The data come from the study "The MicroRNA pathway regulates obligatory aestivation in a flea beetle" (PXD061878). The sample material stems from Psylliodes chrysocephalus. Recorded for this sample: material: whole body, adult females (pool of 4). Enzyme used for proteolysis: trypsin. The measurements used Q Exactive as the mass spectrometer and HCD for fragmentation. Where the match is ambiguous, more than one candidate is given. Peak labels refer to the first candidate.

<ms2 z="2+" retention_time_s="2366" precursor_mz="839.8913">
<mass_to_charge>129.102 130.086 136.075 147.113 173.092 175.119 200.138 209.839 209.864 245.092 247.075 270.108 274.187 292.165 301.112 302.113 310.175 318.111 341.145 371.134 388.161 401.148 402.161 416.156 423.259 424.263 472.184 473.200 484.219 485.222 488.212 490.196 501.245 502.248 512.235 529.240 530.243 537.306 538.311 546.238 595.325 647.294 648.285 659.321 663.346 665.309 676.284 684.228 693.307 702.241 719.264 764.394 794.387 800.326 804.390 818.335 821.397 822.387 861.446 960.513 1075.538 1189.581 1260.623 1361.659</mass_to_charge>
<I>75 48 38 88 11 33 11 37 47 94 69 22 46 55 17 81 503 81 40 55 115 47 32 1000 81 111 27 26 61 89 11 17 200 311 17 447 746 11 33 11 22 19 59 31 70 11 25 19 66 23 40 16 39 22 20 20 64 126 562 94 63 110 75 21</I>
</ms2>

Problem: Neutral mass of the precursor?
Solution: Neutral mass: 1677.768 Da; formula: (m/z − 1.00728) × 2.

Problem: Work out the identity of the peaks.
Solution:
mz,ion
175.119,y1 +R
274.187,y2 +V
663.346,y5 +PYE
764.394,y6 +T
861.446,y7 +P
960.513,y8 +V
1075.538,y9 +D
1189.581,y10 +N
1260.623,y11 +A
1361.659,y12 +T
247.075,b2 +MD
318.111,b3 +A
490.196,b5 +TA
719.264,b7 +ND
818.335,b8 +V
401.148,b4-H2O
472.184,b5-H2O
702.241,b7-NH3
800.326,b8-H2O
301.112,AND internal
402.161,TAND internal
136.075,Imm-Y

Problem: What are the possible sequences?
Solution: MDATANDVPTPYEVR - 99%

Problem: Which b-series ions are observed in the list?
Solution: b2, b3, b5, b7 and b8.